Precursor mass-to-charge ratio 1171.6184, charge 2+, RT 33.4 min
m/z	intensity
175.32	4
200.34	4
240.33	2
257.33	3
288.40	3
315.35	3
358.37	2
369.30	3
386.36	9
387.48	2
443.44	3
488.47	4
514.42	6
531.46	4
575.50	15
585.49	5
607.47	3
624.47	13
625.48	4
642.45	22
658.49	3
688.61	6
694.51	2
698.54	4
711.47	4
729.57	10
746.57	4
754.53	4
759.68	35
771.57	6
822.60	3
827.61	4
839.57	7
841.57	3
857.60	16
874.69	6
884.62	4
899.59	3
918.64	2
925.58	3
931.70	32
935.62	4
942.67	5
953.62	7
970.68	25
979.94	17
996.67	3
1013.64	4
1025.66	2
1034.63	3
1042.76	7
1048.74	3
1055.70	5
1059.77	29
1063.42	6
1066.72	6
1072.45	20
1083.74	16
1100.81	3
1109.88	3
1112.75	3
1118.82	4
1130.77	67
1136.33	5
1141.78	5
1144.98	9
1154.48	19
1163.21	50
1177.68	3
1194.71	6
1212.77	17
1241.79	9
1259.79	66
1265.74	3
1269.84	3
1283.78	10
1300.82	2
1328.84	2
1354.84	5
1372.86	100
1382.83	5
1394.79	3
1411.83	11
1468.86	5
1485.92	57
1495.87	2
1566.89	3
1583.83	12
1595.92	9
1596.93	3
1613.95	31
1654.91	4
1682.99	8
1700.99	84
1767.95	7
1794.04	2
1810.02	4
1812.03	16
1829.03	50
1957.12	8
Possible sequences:
* AQGEKQSQILEAQGDAISTVLR (near certain, 99%)
Mods: none; Chemical formula: C98H168N30O36; Theoretical neutral mass: 2341.2238 Da; Mass error: -0.6 ppm; Intensity explained: 80%; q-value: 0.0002; Neutral mass: 2341.222 Da
What each peak is: 175.32 is y1 | 200.34 is b2 | 240.33 is b3-NH3 | 257.33 is b3 | 288.40 is y2 | 358.37 is a4 | 369.30 is b4-NH3 | 386.36 is b4 | 488.47 is y4 | 514.42 is b5 | 575.50 is y5 | 624.47 is b6-H2O | 642.45 is b6 | 688.61 is y6 | 711.47 is b7-H2O | 729.57 is b7 | 759.68 is y7 | 839.57 is b8-H2O | 857.60 is b8 or y8-NH3 | 874.69 is y8 | 931.70 is y9 | 942.67 is a9 | 953.62 is b9-NH3 | 970.68 is b9 | 1042.76 is y10-NH3 | 1055.70 is a10 | 1059.77 is y10 | 1066.72 is b10-NH3 | 1072.45 is y20²⁺ | 1083.74 is b10 | 1112.75 is y11-H2O | 1130.77 is y11 | 1136.33 is y21²⁺ | 1194.71 is b11-H2O | 1212.77 is b11 | 1241.79 is y12-H2O | 1259.79 is y12 | 1265.74 is b12-H2O | 1283.78 is b12 | 1354.84 is y13-H2O | 1372.86 is y13 | 1394.79 is b13-NH3 | 1411.83 is b13 | 1468.86 is b14 | 1485.92 is y14 | 1566.89 is b15-NH3 | 1583.83 is b15 | 1595.92 is y15-H2O | 1613.95 is y15 | 1654.91 is b16 | 1682.99 is y16-H2O | 1700.99 is y16 | 1767.95 is b17 | 1812.03 is y17-NH3 | 1829.03 is y17 | 1957.12 is y18

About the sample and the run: Recorded for this sample: run type: fraction series; organism: Candidatus Nanohaloarchaeum antarcticus with Halorubrum lacusprofundi (enrichment co-culture); material: cells (whole cell protein extract); extract: SDS-PAGE gel slice, in-gel trypsin digest; fraction: gel slice 52-95 kDa. Proteolysis: trypsin. Which instrument? Orbitrap Fusion Lumos. The fragment scans are low resolution (about ±0.5 m/z).